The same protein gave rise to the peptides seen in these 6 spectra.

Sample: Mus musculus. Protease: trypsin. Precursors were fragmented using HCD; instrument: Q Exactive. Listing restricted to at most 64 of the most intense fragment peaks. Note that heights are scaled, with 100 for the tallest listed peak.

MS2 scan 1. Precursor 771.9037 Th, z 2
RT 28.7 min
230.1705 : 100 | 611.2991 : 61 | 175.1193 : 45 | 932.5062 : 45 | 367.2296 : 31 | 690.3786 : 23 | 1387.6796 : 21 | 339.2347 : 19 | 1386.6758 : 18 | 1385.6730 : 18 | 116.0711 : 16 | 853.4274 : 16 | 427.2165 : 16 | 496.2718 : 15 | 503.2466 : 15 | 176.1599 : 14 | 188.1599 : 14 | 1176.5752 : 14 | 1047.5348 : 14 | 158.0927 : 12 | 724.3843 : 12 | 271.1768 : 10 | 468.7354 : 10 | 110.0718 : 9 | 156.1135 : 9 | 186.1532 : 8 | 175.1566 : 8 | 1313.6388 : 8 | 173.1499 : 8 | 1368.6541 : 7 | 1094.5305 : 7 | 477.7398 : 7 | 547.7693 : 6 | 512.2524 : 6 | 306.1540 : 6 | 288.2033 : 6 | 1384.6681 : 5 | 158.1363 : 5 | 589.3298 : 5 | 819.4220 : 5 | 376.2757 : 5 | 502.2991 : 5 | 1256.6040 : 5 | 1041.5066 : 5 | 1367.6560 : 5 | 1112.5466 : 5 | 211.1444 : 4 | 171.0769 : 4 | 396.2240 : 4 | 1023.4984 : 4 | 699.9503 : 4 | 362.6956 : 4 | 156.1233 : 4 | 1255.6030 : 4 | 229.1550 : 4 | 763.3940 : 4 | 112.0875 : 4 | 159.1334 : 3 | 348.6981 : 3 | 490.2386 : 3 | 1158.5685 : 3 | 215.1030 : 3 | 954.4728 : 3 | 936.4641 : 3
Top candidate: (tmt)-HEDLETSAE(me)LR [0.90]
Annotation: {"immonium H": 110.0718, "immonium R-NH3": 112.0875, "y1-NH3": 158.0927, "y1": 175.1193, "int. AE(me)": 215.1030, "tag ion": 230.1705, "y2-NH3": 271.1768, "y2": 288.2033, "a1": 339.2347, "b1": 367.2296, "b5++": 427.2165, "b6-H2O++": 468.7354, "b6++": 477.7398, "b2": 496.2718, "y4": 502.2991, "b7-H2O++": 512.2524, "b8-H2O++": 547.7693, "y5": 589.3298, "b3": 611.2991, "y6": 690.3786, "b4": 724.3843, "parent-NH3++": 763.3940, "y7": 819.4220, "b5": 853.4274, "y8": 932.5062, "b6-H2O": 936.4641, "b6": 954.4728, "b7-H2O": 1023.4984, "b7": 1041.5066, "y9": 1047.5348, "b8-H2O": 1094.5305, "b8": 1112.5466, "y10-H2O": 1158.5685, "y10": 1176.5752, "b9": 1255.6030, "b9 isotope": 1256.6040}

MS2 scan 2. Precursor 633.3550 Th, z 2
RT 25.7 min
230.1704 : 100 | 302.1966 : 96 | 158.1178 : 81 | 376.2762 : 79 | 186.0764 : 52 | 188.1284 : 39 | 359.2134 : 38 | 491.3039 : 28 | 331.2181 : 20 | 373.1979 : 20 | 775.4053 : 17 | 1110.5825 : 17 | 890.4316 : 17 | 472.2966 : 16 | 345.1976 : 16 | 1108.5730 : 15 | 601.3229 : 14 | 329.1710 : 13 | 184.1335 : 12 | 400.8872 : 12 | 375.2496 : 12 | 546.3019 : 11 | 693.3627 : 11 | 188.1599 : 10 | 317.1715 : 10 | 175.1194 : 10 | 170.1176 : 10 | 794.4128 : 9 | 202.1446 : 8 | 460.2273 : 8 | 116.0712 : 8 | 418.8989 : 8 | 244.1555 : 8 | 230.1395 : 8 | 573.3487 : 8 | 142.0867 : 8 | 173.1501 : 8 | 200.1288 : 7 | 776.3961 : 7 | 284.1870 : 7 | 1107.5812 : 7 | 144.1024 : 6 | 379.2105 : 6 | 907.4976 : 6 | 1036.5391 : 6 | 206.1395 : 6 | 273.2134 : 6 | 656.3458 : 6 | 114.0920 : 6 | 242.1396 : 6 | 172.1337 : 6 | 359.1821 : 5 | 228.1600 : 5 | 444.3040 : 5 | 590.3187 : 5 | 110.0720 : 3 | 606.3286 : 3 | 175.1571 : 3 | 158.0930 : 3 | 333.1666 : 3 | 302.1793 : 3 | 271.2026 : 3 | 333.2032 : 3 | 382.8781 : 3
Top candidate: (tmt)-ELTSDN(deam)K(tmt) [0.99]
Annotation: {"tag ion": 230.1704, "a1": 331.2181, "b1": 359.2134, "y1": 376.2762, "a2": 444.3040, "b2": 472.2966, "y2": 491.3039, "b3": 573.3487, "y3": 606.3286, "y4": 693.3627, "b5": 775.4053, "y5-H2O": 776.3961, "y5": 794.4128, "b6": 890.4316, "y6": 907.4976}

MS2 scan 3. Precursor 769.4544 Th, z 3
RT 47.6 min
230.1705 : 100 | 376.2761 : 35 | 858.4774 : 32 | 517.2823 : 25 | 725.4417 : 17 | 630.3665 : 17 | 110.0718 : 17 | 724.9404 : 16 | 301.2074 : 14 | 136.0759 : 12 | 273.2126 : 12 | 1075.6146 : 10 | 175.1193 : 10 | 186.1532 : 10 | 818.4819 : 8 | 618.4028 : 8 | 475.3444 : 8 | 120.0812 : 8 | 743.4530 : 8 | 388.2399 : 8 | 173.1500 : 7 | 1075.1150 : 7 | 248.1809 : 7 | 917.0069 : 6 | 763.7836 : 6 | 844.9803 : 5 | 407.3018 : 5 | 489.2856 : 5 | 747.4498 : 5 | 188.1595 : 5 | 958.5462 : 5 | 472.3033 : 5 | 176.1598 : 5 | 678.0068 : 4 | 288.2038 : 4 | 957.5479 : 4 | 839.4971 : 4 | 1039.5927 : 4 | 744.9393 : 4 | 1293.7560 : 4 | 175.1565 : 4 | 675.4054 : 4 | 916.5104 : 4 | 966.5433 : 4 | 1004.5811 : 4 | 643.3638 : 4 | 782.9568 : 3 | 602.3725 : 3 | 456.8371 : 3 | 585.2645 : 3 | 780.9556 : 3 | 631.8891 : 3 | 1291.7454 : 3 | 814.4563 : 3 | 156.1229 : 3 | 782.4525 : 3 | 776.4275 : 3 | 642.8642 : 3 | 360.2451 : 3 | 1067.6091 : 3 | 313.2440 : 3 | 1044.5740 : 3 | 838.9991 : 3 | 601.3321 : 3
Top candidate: (tmt)-ASEIIDVSSK(tmt)AEE(me)VK(tmt) [0.90]
Annotation: {"tag ion": 230.1705, "a1": 273.2126, "b1": 301.2074, "a2": 360.2451, "y1": 376.2761, "b2": 388.2399, "y2": 475.3444, "a3": 489.2856, "b3": 517.2823, "a4": 602.3725, "y3": 618.4028, "b4": 630.3665, "y7++": 631.8891, "y8++": 675.4054, "y9++": 724.9404, "b5-H2O": 725.4417, "b5": 743.4530, "b10++": 744.9393, "y4": 747.4498, "parent-NH3+++": 763.7836, "y10++": 782.4525, "y10++ isotope": 782.9568, "y5": 818.4819, "y11++": 838.9991, "y11++ isotope": 839.4971, "b12++": 844.9803, "b6": 858.4774, "b13++": 916.5104, "b13++ isotope": 917.0069, "b7": 957.5479, "b7 isotope": 958.5462, "b8": 1044.5740}

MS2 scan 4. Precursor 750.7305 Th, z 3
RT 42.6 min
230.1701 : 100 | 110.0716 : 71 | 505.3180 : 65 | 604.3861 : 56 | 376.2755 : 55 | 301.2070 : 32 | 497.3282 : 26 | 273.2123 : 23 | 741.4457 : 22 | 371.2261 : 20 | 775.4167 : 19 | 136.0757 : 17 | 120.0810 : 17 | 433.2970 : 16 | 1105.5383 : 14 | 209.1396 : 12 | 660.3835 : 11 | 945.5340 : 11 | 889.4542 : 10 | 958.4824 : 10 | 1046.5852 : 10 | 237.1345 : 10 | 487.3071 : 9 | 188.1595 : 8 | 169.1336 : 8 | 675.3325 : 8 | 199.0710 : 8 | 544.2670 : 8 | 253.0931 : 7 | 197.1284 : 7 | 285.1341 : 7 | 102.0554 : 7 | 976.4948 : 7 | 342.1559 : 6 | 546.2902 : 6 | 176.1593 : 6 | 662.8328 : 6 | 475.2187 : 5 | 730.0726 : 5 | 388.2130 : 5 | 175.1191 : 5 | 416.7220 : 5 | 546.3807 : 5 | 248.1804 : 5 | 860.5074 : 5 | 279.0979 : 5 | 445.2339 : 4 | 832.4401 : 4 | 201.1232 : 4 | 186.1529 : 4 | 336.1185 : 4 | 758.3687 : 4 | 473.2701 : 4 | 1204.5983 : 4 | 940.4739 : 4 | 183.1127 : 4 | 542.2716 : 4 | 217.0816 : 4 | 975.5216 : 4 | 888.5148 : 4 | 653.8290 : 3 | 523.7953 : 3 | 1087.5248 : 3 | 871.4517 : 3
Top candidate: (tmt)-APVYDGGSEVTGFHVEK(tmt) [0.99]
Annotation: {"immonium E": 102.0554, "immonium H": 110.0716, "immonium F": 120.0810, "immonium Y": 136.0757, "int. PV-CO": 169.1336, "int. VT-H2O": 183.1127, "int. PV": 197.1284, "int. SE-H2O": 199.0710, "int. VT": 201.1232, "int. HV-CO": 209.1396, "int. SE": 217.0816, "tag ion": 230.1701, "int. HV": 237.1345, "a1": 273.2123, "int. YD": 279.0979, "int. FH": 285.1341, "b1": 301.2070, "int. YDG": 336.1185, "int. GFH": 342.1559, "y4++": 371.2261, "y1": 376.2755, "y6++": 473.2701, "int. PVYD": 475.2187, "y2-H2O": 487.3071, "b3": 497.3282, "y2": 505.3180, "y7++": 523.7953, "y3": 604.3861, "y4": 741.4457, "b5": 775.4167, "b6": 832.4401, "b7-H2O": 871.4517, "y5": 888.5148, "b7": 889.4542, "y6": 945.5340, "b8-H2O": 958.4824, "b8": 976.4948, "y7": 1046.5852, "b9-H2O": 1087.5248, "b9": 1105.5383, "b10": 1204.5983}

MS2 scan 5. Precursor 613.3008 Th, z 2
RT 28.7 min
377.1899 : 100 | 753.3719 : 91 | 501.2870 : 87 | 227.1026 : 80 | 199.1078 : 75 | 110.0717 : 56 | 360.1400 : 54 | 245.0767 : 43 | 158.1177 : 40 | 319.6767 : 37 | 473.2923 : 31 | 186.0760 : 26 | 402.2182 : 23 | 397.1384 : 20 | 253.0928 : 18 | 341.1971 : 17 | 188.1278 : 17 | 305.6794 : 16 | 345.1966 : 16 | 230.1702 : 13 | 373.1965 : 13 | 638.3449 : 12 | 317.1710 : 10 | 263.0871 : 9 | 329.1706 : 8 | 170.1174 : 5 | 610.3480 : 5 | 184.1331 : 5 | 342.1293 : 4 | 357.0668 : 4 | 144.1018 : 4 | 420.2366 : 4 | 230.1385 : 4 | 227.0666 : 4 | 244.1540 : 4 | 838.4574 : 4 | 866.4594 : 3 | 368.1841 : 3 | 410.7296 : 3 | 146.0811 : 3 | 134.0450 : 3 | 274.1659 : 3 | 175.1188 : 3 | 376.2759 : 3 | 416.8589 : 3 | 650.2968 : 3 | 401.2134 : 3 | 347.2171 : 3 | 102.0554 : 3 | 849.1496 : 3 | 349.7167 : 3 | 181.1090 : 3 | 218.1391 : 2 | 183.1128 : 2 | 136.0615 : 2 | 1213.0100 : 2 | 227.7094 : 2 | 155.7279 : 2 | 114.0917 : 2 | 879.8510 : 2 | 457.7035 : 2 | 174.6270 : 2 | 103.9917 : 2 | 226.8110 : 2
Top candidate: (tmt)-DGVHDIPED [0.99]
Annotation: {"immonium E": 102.0554, "immonium H": 110.0717, "y1": 134.0450, "int. PE-CO": 199.1078, "int. PE": 227.1026, "tag ion": 230.1702, "y2-H2O": 245.0767, "int. HD": 253.0928, "y2": 263.0871, "b4++": 319.6767, "y3-H2O": 342.1293, "b1": 345.1966, "y3": 360.1400, "b5-H2O++": 368.1841, "b5++": 377.1899, "b2": 402.2182, "a3": 473.2923, "b3": 501.2870, "a4": 610.3480, "b4": 638.3449, "b5": 753.3719, "a6": 838.4574, "b6": 866.4594}

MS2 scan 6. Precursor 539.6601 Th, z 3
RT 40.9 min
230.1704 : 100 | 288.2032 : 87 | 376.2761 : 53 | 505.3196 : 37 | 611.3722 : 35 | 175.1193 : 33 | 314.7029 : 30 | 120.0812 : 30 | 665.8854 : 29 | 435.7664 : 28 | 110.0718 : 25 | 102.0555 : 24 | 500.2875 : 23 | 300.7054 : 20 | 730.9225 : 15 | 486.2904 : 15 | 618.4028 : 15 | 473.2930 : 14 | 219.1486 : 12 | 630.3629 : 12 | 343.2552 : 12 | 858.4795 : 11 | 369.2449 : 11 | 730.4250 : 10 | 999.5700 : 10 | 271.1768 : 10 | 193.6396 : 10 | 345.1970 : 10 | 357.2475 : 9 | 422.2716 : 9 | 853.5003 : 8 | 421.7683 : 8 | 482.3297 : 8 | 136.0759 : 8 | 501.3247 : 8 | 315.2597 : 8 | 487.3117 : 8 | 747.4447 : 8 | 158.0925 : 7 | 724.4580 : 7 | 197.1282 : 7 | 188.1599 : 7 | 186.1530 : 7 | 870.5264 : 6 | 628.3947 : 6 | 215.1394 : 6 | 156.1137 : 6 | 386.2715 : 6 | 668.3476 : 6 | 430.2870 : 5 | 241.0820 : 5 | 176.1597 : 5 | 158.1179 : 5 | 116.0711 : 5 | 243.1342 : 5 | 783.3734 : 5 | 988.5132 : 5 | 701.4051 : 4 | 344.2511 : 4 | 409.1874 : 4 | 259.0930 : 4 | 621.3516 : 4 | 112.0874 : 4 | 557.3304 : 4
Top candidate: (tmt)-RLEIEELEK(tmt) [0.99]
Annotation: {"immonium E": 102.0555, "immonium R-NH3": 112.0874, "b1++": 193.6396, "tag ion": 230.1704, "b3++": 314.7029, "y1": 376.2761, "b1": 386.2715, "b5++": 435.7664, "b2-NH3": 482.3297, "y2-H2O": 487.3117, "b6++": 500.2875, "y2": 505.3196, "b3-NH3": 611.3722, "y3": 618.4028, "b8++": 621.3516, "b3": 628.3947, "b4-NH3": 724.4580, "y4-NH3": 730.4250, "y4": 747.4447, "b5-NH3": 853.5003, "y5-H2O": 858.4795, "b5": 870.5264, "b6": 999.5700}

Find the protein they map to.
Titin (Ttn, A2ASS6).